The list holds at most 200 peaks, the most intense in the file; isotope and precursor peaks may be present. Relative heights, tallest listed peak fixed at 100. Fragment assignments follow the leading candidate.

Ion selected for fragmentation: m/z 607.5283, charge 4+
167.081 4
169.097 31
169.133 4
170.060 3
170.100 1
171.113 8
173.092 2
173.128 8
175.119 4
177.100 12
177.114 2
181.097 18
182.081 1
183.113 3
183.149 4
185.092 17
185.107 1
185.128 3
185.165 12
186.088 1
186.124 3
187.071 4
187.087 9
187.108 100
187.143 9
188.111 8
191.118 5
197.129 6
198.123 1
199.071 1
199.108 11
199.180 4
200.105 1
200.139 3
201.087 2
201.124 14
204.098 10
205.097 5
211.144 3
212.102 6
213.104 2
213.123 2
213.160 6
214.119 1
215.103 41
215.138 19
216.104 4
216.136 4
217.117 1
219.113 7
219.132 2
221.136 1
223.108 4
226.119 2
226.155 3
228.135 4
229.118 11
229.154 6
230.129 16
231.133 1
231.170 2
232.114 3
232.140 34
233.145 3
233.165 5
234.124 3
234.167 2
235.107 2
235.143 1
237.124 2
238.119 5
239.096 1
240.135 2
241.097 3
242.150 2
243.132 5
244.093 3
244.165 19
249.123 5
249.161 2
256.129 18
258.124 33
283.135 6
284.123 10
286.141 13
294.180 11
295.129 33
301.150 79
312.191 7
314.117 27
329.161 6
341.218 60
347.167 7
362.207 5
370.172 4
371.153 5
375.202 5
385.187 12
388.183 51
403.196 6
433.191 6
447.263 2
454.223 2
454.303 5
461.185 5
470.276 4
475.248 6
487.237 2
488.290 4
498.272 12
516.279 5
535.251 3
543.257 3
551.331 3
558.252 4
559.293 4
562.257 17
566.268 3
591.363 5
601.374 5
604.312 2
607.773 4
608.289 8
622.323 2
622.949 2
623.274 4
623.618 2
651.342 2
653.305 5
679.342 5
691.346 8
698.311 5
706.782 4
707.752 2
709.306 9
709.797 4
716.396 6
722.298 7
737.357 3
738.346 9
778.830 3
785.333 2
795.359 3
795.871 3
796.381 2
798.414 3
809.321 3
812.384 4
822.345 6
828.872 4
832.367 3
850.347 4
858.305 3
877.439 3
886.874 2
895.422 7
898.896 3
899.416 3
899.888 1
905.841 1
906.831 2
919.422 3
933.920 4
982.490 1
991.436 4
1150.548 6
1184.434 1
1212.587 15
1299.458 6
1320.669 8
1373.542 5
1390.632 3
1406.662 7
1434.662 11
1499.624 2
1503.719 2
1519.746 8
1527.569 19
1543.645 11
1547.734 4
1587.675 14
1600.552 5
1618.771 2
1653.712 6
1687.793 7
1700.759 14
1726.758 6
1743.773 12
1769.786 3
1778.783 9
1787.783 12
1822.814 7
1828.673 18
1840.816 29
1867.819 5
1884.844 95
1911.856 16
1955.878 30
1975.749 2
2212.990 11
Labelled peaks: none made
Peptide candidates: not identified
Precursor neutral mass: 2426.084 Da

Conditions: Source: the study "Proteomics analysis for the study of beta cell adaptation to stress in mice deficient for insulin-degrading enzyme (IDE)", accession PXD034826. The material is from Mus musculus. Experimental condition: strain: NOD; material: pancreatic islets. The digestion used trypsin. MS used: timsTOF. These are deconvoluted peaks, so an ion of higher charge, the precursor included, can appear at its 1+ m/z.